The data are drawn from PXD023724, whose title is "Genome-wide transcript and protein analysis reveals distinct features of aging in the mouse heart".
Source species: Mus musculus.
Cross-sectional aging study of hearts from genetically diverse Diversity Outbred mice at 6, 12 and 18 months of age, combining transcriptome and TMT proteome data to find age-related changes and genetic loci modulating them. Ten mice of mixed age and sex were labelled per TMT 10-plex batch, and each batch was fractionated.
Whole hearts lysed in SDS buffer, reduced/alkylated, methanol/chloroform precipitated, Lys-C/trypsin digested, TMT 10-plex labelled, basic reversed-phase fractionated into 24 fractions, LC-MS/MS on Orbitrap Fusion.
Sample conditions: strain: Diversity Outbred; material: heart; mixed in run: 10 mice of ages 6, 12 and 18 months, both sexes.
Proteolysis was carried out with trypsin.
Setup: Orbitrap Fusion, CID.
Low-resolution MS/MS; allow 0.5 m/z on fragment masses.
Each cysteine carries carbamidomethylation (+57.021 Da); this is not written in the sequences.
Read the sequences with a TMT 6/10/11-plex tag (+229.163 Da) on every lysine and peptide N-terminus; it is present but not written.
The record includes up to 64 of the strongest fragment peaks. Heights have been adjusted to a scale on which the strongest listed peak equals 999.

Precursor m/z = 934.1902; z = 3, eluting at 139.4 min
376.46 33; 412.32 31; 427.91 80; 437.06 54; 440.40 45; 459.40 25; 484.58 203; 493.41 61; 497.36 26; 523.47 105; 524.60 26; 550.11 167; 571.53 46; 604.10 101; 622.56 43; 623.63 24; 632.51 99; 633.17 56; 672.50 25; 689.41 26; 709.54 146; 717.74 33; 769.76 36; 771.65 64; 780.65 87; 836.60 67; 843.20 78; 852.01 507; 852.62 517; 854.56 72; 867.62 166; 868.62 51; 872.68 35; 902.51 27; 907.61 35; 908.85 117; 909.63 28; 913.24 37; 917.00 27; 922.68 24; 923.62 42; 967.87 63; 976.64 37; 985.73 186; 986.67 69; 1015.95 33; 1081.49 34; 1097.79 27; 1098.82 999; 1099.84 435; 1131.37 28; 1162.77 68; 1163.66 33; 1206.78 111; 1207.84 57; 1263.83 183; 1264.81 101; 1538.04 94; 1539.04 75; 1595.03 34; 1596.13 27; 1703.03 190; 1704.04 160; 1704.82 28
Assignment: GGVQTVTLIPGDGIGPEISASVM[+15.9949]K
Chance of being right: 99%
Other contenders: none
Mods: oxidation on M23
Molecular formula: C117[13C]8H212N28[15N]2O39S
Explained intensity: 73%
Bond coverage: 15 of 23
Protein: Isocitrate dehydrogenase [NAD] subunit alpha, mitochondrial (Idh3a, Q9D6R2)
Residues: 29-52
Precursor neutral mass: 2799.549 Da
Termini: one end was not made by the enzyme
Residues the ladder does not order: G1-Q4, P10-D12, G13-I14, P16-I18
Matched peaks: 376.46: y1, 523.47: y2, 524.60: y2 isotope, 550.11: b9^2, 571.53: b4, 604.10: y9^2, 622.56: y3, 632.51: y10^2, 672.50: b5, 709.54: y4, 717.74: y12^2, 769.76: b14^2, 771.65: b6, 780.65: y5, 843.20: y15-H2O^2, 852.01: y15^2, 854.56: b7-H2O, 867.62: y6, 868.62: y6 isotope, 872.68: b7, 908.85: y16^2, 985.73: b8, 986.67: b8 isotope, 1015.95: y18^2, 1098.82: b9, 1099.84: b9 isotope, 1206.78: y9, 1207.84: y9 isotope, 1263.83: y10, 1264.81: y10 isotope, 1538.04: b14, 1539.04: b14 isotope, 1595.03: b15, 1596.13: b15 isotope, 1703.03: y15, 1704.04: y15 isotope